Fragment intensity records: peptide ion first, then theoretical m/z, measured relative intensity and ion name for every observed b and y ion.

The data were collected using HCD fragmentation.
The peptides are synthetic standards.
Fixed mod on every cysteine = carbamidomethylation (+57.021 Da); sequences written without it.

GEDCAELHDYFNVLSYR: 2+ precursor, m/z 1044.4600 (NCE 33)
175.12: 24 y(1)
187.07: 11 b(2)
302.10: 9 b(3)
338.18: 7 y(2)
425.21: 20 y(3)
462.13: 7 b(4)
533.17: 7 b(5)
538.30: 19 y(4)
637.37: 8 y(5)
657.32: 20 y(10)^2
662.21: 9 b(6)
713.86: 8 y(11)^2
726.28: 4 b(12)^2
751.41: 17 y(6)
775.29: 4 b(7)
778.38: 5 y(12)^2
813.90: 7 y(13)^2
893.91: 12 y(14)^2
898.48: 22 y(7)
912.35: 13 b(8)
951.43: 13 y(15)^2
1027.38: 8 b(9)
1061.54: 59 y(8)
1176.57: 90 y(9)
1190.44: 6 b(10)
1313.63: 100 y(10)
1337.51: 4 b(11)
1426.71: 39 y(11)
1451.55: 4 b(12)
1550.62: 4 b(13)
1555.75: 18 y(12)
1626.79: 9 y(13)
1663.71: 2 b(14)

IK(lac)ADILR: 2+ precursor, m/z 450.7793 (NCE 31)
175.12: 37 y(1)
288.20: 7 y(2)
294.18: 1 y(5)^2
314.21: 20 b(2)
385.24: 2 b(3)
394.24: 11 y(6)^2
401.29: 17 y(3)
500.27: 4 b(4)
516.31: 16 y(4)
587.35: 100 y(5)
613.36: 1 b(5)
787.47: 55 y(6)

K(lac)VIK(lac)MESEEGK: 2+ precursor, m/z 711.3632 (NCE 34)
147.11: 22 y(1)
204.13: 25 y(2)
300.19: 57 b(2)
413.28: 26 b(3)
462.22: 9 y(4)
505.23: 5 y(8)^2
549.25: 28 y(5)
613.39: 7 b(4)
678.29: 22 y(6)
809.33: 67 y(7)
1009.45: 62 y(8)
1122.53: 100 y(9)
1221.60: 13 y(10)

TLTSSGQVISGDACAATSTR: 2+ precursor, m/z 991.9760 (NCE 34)
175.12: 8 y(1)
215.14: 19 b(2)
316.19: 8 b(3)
363.20: 9 y(3)
464.25: 9 y(4)
535.28: 8 y(5)
606.32: 11 y(6)
675.33: 11 b(7)
766.35: 12 y(7)
774.40: 6 b(8)
837.39: 33 y(8)
952.42: 8 y(9)
1009.44: 40 y(10)
1096.47: 100 y(11)
1209.55: 99 y(12)
1308.62: 46 y(13)
1436.68: 7 y(14)
1493.70: 20 y(15)
1580.73: 11 y(16)
1667.77: 5 y(17)

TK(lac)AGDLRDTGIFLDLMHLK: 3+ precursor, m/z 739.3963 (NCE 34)
147.11: 21 y(1)
260.20: 13 y(2)
302.17: 54 b(2)
373.21: 15 b(3)
397.26: 29 y(3)
544.27: 8 b(10)^2
565.33: 14 y(9)^2
641.38: 18 y(5)
756.41: 24 y(6)
788.40: 6 b(14)^2
836.47: 53 y(14)^2
869.49: 18 y(7)
922.49: 24 y(16)^2
958.01: 100 y(17)^2
1016.56: 25 y(8)
1035.54: 6 b(18)^2
1058.07: 9 y(18)^2
1087.54: 18 b(10)
1186.67: 9 y(10)
1200.62: 17 b(11)

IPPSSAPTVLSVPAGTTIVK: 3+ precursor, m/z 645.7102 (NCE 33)
147.11: 5 y(1)
211.14: 12 b(2)
246.18: 2 y(2)
345.21: 1 y(7)^2
359.27: 2 y(3)
393.74: 28 y(8)^2
395.23: 1 b(4)
460.31: 3 y(4)
482.26: 1 b(5)
553.30: 13 b(6)
689.42: 9 y(7)
751.40: 20 b(8)
786.47: 100 y(8)
850.47: 35 b(9)
885.54: 5 y(9)
963.55: 4 b(10)
972.57: 11 y(10)
1050.58: 3 b(11)
1085.66: 3 y(11)
1149.65: 2 b(12)

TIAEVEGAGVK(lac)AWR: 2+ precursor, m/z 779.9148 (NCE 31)
175.12: 57 y(1)
215.14: 67 b(2)
286.18: 34 b(3)
361.20: 14 y(2)
415.22: 33 b(4)
432.24: 16 y(3)
514.29: 10 b(5)
564.30: 10 b(11)^2
632.35: 13 y(4)
643.33: 3 b(6)
672.85: 1 y(12)^2
731.42: 20 y(5)
788.44: 25 y(6)
828.41: 6 b(9)
859.48: 19 y(7)
916.50: 100 y(8)
927.48: 1 b(10)
1045.54: 78 y(9)
1127.59: 1 b(11)
1144.61: 32 y(10)
1198.63: 1 b(12)
1273.65: 29 y(11)
1344.69: 40 y(12)

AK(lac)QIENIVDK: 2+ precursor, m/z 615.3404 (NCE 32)
147.11: 34 y(1)
262.14: 36 y(2)
272.16: 100 b(2)
361.21: 22 y(3)
400.22: 25 b(3)
474.29: 5 y(4)
479.76: 1 y(8)^2
513.30: 5 b(4)
542.29: 6 b(9)^2
579.82: 16 y(9)^2
588.34: 18 y(5)
717.38: 34 y(6)
756.39: 1 b(6)
830.46: 49 y(7)
869.47: 4 b(7)
958.52: 64 y(8)
968.54: 2 b(8)

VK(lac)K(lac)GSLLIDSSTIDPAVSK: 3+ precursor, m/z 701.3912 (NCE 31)
147.11: 97 y(1)
234.14: 45 y(2)
300.19: 13 b(2)
379.23: 16 b(6)^2
404.25: 1 y(4)
435.77: 3 b(7)^2
492.31: 6 b(8)^2
500.31: 29 b(3)
501.30: 100 y(5)
549.82: 6 b(9)^2
557.33: 19 b(4)
616.33: 42 y(6)
636.86: 11 b(11)^2
644.36: 17 b(5)
673.36: 5 y(13)^2
687.38: 5 b(12)^2
729.41: 20 y(7)
757.45: 47 b(6)
830.46: 25 y(8)
870.53: 39 b(7)
917.49: 60 y(9)
983.61: 4 b(8)
1002.05: 3 y(18)^2
1004.53: 18 y(10)
1119.55: 30 y(11)
1232.64: 14 y(12)

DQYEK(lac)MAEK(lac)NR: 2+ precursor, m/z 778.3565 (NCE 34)
175.12: 100 y(1)
244.09: 20 b(2)
289.16: 3 y(2)
407.16: 3 b(3)
489.28: 5 y(3)
510.76: 10 y(7)^2
689.36: 14 y(5)
820.40: 19 y(6)
1020.51: 21 y(7)
1149.56: 10 y(8)
1312.62: 8 y(9)